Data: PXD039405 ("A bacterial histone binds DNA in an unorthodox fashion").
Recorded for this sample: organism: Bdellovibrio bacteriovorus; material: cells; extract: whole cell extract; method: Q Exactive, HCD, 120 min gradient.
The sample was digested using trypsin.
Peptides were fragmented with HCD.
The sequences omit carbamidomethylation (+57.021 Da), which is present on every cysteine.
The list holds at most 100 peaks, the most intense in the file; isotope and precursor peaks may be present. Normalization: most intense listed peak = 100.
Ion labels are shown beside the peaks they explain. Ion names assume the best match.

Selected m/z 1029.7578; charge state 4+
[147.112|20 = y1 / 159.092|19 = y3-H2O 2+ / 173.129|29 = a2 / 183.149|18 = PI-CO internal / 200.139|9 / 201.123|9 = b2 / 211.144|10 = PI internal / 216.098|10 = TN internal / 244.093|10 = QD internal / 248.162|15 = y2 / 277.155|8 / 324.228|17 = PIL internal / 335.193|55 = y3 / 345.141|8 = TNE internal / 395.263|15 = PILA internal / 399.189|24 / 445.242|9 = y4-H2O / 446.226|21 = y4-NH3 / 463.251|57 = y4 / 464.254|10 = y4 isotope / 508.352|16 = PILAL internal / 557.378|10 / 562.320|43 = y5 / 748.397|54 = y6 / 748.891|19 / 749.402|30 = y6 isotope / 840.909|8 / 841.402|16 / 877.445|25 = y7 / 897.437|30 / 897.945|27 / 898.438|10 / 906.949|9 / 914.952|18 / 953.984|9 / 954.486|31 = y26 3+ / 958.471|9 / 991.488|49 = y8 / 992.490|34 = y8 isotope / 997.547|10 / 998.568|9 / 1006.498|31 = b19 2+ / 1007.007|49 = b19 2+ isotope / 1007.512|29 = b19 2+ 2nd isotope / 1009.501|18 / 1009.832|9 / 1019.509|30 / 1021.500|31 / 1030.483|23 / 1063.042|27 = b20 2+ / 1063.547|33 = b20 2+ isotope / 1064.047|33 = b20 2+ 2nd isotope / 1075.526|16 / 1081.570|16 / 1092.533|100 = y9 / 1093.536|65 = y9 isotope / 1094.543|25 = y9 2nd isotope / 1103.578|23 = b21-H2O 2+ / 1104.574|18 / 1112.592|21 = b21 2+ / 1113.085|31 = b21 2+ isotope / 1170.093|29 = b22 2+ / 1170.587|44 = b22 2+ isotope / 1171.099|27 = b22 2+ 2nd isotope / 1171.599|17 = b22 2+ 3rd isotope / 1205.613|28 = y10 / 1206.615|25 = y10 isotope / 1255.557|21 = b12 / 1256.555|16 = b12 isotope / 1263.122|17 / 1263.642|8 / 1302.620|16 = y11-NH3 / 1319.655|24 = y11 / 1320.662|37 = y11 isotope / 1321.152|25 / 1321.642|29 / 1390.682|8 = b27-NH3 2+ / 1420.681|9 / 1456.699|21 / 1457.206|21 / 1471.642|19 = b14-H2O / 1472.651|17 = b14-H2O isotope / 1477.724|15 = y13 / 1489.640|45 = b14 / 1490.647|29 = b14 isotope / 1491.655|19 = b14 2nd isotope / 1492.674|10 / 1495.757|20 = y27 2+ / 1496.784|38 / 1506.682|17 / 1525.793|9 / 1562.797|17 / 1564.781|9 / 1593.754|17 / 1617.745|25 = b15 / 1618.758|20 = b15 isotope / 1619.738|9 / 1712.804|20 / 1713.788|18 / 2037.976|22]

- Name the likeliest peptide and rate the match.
  SIDEALDHGTSESFKPILALVDGQDGTNLTNEWVQSTK (high, 99%)

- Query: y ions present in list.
  y1, y2, y3, y4, y5, y6, y7, y8, y9, y10, y11, y13, y26 and y27.

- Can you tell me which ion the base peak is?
  m/z 1092.533 represents y9, namely the last 9 residues (TNEWVQSTK), charge 1+.

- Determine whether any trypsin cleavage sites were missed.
  It has none.